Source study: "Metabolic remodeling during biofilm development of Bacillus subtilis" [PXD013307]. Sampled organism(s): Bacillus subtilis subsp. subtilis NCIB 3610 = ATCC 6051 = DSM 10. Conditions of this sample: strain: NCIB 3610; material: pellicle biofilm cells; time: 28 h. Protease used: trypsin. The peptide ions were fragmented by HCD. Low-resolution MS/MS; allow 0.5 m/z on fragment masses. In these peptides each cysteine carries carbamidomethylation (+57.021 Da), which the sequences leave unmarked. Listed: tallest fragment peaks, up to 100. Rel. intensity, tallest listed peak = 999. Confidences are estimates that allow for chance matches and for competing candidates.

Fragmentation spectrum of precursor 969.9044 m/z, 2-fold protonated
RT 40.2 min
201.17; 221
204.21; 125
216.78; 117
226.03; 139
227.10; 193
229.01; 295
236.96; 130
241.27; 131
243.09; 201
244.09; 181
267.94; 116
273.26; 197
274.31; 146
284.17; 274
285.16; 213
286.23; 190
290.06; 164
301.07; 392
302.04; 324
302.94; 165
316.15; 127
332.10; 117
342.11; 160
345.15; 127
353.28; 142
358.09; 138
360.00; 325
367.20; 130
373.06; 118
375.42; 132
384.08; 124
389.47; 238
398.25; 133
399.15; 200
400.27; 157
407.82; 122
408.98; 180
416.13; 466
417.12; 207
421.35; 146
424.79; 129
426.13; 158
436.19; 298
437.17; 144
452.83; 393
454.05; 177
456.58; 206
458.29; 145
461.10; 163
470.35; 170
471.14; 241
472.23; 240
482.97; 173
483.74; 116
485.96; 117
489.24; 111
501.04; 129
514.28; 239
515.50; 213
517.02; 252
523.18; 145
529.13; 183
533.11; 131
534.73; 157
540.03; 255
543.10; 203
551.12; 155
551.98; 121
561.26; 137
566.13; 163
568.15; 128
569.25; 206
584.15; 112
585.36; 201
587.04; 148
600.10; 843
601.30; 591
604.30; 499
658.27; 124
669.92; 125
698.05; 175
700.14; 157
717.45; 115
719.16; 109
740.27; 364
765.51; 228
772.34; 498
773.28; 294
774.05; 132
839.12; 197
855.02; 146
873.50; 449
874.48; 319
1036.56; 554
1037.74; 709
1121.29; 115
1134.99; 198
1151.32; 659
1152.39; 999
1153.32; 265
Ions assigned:
- y4+, 600.10
- y9+, 1151.32
- y8+, 1036.56
- b6+, 604.30
- y6+, 772.34
- y7+, 873.50
- b4+, 360.00
- y7+ isotope, 874.48
- y6+ isotope, 773.28
- b5-H2O+, 471.14
- y2+, 290.06
- a5+, 461.10
- b4-H2O+, 342.11
- b7-NH3+, 700.14
- b6-NH3+, 587.04
- a4+, 332.10
- b5+, 489.24
Candidate: STNGEDIADYTGDFYDR
Probability correct: 99%
Modified residues: none
Theoretical neutral mass: 1937.7915 Da
Protein: UPF0603 protein YdjH (ydjH, O35004)
Position in protein: 73-89
Protein's organism: Bacillus subtilis
Precursor neutral mass: 1937.794 Da